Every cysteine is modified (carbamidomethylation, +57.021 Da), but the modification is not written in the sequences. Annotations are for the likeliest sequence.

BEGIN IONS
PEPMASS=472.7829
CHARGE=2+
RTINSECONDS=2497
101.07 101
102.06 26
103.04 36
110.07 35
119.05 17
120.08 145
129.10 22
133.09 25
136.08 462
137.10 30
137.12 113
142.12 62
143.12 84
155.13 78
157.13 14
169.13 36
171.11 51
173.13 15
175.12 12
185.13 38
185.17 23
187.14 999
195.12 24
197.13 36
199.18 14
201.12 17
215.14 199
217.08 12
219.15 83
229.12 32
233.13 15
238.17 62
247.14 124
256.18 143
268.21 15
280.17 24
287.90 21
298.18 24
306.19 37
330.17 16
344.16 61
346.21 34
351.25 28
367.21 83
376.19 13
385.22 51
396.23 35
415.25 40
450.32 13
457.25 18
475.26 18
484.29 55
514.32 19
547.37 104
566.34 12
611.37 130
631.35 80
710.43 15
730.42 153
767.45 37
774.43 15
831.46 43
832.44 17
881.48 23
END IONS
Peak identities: y1+ +K(+8.01) = 155.13, y2+ +T = 256.18, y3+ +E = 385.22, y4+ +V = 484.29, y5+ +F = 631.35, y6+ +V = 730.42, b2+ +TI = 215.14, y1-H2O+ = 137.12, y2-H2O+ = 238.17, y3-H2O+ = 367.21, b2-H2O+ = 197.13, a2+ = 187.14, int(VE-CO) = 201.12, int(VF-CO) = 219.15, int(VE) = 229.12, int(VF) = 247.14, int(VET) = 330.17, int(VFV) = 346.21, int(FVE) = 376.19, int(VFVE) = 475.26, E immonium = 102.06, F immonium = 120.08
Candidates, best first:
1. TIVFVETK(+8.01) [0.50]
2. TLVFVETK(+8.01) [0.50]
Leucine and isoleucine cannot be told apart here.
Precursor neutral mass: 943.551 Da

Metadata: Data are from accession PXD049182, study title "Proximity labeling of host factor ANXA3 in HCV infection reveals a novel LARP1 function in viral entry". enzyme=trypsin. The mass spectrometer used was Q Exactive, with HCD as the fragmentation method.